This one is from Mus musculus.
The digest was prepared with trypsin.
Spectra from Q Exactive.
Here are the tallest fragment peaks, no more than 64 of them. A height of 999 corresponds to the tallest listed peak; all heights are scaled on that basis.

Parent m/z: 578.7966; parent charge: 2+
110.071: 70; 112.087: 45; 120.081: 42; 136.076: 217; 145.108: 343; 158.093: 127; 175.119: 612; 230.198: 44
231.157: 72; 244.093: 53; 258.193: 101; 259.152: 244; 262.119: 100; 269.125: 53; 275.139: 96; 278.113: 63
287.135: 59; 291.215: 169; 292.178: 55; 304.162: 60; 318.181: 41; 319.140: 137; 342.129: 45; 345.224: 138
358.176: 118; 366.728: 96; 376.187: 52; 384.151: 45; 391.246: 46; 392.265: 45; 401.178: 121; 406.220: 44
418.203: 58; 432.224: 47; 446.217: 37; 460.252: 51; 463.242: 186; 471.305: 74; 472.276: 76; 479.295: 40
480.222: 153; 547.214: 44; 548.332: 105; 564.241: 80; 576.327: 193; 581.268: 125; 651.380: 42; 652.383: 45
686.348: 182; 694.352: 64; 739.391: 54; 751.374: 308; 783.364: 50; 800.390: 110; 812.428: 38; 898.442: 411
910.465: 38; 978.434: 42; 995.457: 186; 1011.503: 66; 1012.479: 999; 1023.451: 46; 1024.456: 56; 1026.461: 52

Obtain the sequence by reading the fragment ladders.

With m/z 578.7966 and charge 2+, the precursor has a neutral mass of 1155.579 Da.

The y-ion series, read from the C-terminus, with a start of 19.018 (water plus a proton):
y1 175.119: +156.101 = R
y2 304.162: +129.043 = E
y3 418.203: +114.041 = N
y4 581.268: +163.065 = Y
y5 694.352: +113.084 = L/I
y6 751.374: +57.022 = G
y7 898.442: +147.068 = F
Mass difference, last y ion to MH+: 258.14 = N with the terminal +144.10

For the b series, read from the N-terminus and start from a proton (1.007):
b1 259.152: +258.145 = N with the terminal +144.10
b2 406.220: +147.068 = F
b3 463.242: +57.022 = G
b4 576.327: +113.085 = L/I
b5 739.391: +163.064 = Y
Subtracting water and the last b ion from MH+: 399.18 = residues left unassigned

We match the spectrum to [iTRAQ4plex]-NFGLYNER, calculated mass 1155.579 Da. Note that the steps do not separate L from I.

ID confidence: 99%
Peak labels: 112.087 immonium R-NH3; 120.081 immonium F; 136.076 immonium Y; 145.108 cleaved tag; 158.093 y1-NH3; 175.119 y1; 231.157 a1; 244.093 int. NE; 259.152 b1; 278.113 int. YN; 287.135 y2-NH3; 304.162 y2; 318.181 int. FGL; 376.187 y6++; 401.178 y3-NH3; 406.220 b2; 418.203 y3; 446.217 b3-NH3; 463.242 b3; 548.332 a4; 564.241 y4-NH3; 576.327 b4; 581.268 y4; 694.352 y5; 739.391 b5; 751.374 y6; 898.442 y7